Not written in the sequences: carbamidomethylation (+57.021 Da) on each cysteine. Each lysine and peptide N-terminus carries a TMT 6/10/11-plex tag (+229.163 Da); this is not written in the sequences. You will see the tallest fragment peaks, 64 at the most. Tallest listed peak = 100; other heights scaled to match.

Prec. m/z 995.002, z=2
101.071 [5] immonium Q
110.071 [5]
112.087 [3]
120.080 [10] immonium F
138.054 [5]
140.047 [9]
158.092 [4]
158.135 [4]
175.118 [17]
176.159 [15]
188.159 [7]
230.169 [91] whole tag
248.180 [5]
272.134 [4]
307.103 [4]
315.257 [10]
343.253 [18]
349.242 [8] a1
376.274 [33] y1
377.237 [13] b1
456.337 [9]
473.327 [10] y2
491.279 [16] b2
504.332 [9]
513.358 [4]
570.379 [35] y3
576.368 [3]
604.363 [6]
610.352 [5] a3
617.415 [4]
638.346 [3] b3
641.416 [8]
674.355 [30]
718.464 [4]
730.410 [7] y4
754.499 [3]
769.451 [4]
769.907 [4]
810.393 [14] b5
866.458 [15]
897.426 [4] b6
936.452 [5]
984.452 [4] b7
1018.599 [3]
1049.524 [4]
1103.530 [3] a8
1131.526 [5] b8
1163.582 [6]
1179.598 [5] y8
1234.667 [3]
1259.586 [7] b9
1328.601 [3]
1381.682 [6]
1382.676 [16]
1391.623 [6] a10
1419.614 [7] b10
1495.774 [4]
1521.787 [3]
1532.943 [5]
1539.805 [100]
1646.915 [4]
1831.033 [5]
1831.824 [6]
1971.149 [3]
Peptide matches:
- FNFGDSSFQCPPK (firm, 99%)
Mods: only the fixed ones; Monoisotopic mass: 1987.9868 Da; Share of listed intensity explained: 43%; Cleavages seen: 11 of 12; Protein match: ATP-dependent RNA helicase (NEMVEDRAFT_v1g199320, A7RMK9); Neutral mass: 1987.989 Da; Residues whose order the peaks leave open: G4-D5

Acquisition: Material from Nematostella vectensis was analysed. Sample conditions: material: decellularized mesoglea (extracellular matrix). Digestion was done with trypsin. The peptides were measured on Q Exactive.